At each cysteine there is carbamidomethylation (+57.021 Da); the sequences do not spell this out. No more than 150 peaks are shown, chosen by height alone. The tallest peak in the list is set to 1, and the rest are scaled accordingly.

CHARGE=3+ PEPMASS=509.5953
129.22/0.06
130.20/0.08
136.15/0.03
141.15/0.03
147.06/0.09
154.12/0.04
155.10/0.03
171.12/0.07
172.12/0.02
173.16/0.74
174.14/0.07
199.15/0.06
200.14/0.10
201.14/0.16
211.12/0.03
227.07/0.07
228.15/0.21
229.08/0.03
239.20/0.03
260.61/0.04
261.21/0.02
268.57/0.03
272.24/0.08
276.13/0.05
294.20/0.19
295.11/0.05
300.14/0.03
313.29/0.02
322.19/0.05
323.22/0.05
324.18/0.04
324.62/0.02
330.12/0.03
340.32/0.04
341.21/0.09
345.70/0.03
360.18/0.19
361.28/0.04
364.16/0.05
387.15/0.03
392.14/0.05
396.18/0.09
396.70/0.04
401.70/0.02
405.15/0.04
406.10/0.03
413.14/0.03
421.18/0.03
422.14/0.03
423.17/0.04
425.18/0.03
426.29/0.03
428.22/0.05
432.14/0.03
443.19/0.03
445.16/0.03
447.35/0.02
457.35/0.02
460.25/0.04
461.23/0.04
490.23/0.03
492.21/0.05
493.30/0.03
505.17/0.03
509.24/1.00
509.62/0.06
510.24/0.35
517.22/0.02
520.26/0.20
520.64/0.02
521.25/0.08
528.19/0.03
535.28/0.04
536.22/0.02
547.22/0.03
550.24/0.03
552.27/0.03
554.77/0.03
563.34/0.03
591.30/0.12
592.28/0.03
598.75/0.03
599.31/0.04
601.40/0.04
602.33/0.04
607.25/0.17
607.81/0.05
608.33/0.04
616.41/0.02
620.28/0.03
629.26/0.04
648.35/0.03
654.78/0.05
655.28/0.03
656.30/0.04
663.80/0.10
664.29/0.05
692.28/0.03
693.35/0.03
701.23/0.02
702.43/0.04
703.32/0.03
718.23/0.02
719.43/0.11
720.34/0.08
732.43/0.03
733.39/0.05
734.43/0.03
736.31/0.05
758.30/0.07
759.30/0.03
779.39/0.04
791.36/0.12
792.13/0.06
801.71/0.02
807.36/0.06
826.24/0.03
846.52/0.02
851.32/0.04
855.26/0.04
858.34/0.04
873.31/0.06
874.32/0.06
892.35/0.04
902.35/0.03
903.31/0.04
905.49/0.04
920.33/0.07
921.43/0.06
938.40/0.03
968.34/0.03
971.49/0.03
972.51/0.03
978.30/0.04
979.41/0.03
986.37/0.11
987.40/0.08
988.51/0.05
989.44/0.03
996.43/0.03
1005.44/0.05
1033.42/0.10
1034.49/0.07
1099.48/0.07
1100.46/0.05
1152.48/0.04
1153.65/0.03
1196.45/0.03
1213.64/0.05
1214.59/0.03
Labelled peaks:
y_1 +K: 147.06
y_2 +F: 294.20
y_3 +E: 423.17
y_4 +P: 520.26
y_5 +S: 607.25
y_6 +E: 736.31
y_7 +D[Cation:Na]: 873.31
y_8 +L: 986.37
y_9 +I: 1099.48
y_11 2+ +IN: 663.80
b_2 +SL: 201.14
b_4 +IN: 428.22
b_7 +ILD[Cation:Na]: 791.36
b_7 2+: 396.18
b_8 +E: 920.33
a_2: 173.16
y_8 isotope: 987.40
y_9 isotope: 1100.46
First choice: SLINILDESPEFK and a sodium ion in place of a proton (+21.982 Da), position not fixed by the fragments - 0.90
Organism: Trichodesmium erythraeum

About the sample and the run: Organism of origin: Trichodesmium erythraeum IMS101. Digestion: trypsin. The mass spectrometer used for acquisition was Orbitrap Fusion. Low-resolution MS/MS; allow 0.5 m/z on fragment masses.